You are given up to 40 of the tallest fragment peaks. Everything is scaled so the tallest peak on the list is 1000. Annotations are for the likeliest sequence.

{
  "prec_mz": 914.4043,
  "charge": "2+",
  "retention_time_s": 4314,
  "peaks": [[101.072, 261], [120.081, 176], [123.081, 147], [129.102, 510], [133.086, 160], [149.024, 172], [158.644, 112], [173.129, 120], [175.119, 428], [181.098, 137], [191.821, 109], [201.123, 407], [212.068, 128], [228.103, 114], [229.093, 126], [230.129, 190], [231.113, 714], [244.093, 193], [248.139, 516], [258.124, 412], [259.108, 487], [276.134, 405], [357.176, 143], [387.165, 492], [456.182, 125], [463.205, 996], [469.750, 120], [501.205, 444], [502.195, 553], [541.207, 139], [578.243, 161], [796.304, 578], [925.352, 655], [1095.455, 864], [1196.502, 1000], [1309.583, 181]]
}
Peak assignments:
175.119 → y1 +R
463.205 → y3 +QC[+57.0215]
578.243 → y4 +D
796.304 → y6 +SM
925.352 → y7 +E
1095.455 → y9 +GI
1196.502 → y10 +T
1309.583 → y11 +L
276.134 → b2 +QF
258.124 → b2-H2O
259.108 → b2-NH3
387.165 → b3-NH3
501.205 → b4-H2O
502.195 → b4-NH3
101.072 → a1
248.139 → a2
244.093 → internal-QD
357.176 → internal-QDL
120.081 → imm F
ID: QFQDLTGIESMDQC[+57.0215]R
ID confidence: 0.99
Elemental formula: C74H118N22O28S2
Calculated monoisotopic mass: 1826.7927 Da
Share of listed intensity explained: 72%
Bond coverage: 9 of 14
From protein: FAS-associated factor 2 (FAF2, Q96CS3)
Location: 19-33
Organism: Homo sapiens
Order not shown by the fragments: Q1-F2, Q3-D4, G7-I8, S10-M11, Q13-C14

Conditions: The origin of the sample is Homo sapiens. The sample: material: primary macrophages; treatment: influenza A virus infection (H3N2 Udorn); time: 6 h; extract: phosphopeptide enrichment (iron affinity); method: Q Exactive positive DDA top10 HCD, 110 min gradient. Tandem mass spectra were obtained by HCD.